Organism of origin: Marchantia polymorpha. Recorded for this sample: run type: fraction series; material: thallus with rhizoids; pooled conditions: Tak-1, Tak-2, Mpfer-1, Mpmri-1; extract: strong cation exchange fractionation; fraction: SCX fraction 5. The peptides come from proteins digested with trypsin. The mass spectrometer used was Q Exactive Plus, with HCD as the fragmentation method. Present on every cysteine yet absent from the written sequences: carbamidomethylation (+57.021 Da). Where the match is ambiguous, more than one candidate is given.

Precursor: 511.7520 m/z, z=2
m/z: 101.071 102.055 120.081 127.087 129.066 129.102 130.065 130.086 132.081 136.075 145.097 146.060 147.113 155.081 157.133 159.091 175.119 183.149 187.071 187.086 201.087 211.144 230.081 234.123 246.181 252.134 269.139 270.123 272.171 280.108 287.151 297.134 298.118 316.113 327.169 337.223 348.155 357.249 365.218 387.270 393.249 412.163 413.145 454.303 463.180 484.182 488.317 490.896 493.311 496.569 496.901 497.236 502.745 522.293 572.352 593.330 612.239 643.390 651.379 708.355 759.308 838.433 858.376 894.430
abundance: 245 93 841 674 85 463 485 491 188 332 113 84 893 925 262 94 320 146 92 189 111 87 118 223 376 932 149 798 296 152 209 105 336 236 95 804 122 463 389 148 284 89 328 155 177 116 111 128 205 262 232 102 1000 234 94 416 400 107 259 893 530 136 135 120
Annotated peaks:
101.07,a(1)
102.06,E immonium
120.08,F immonium
129.10,y(1)-H2O
130.09,y(1)-NH3
147.11,y(1)
159.09,W immonium
187.07,internal DA
201.09,internal AE
246.18,y(2)
287.15,a(2)
297.13,b(2)-H2O
298.12,b(2)-NH3
316.11,internal DAE
348.16,internal AEF
393.25,y(3)
412.16,b(3)-H2O
413.15,b(3)-NH3
463.18,internal DAEF
484.18,b(4)-NH3
502.75,precursor-H2O²⁺
522.29,y(4)
593.33,y(5)
612.24,b(5)-H2O
708.36,y(6)
759.31,b(6)-H2O
858.38,b(7)-H2O
894.43,y(7)
Likeliest peptide: QWDAEFVK (very high)
PTMs: none | Chemical formula: C48H67N11O14 | Explained intensity: 48% | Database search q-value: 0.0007 | From protein: SKP1 component dimerisation domain-containing protein (AXG93_4874s1110, A0A176WES8) | Location: 273-280 | Observed mass: 1021.489 Da | Order taken from the database: none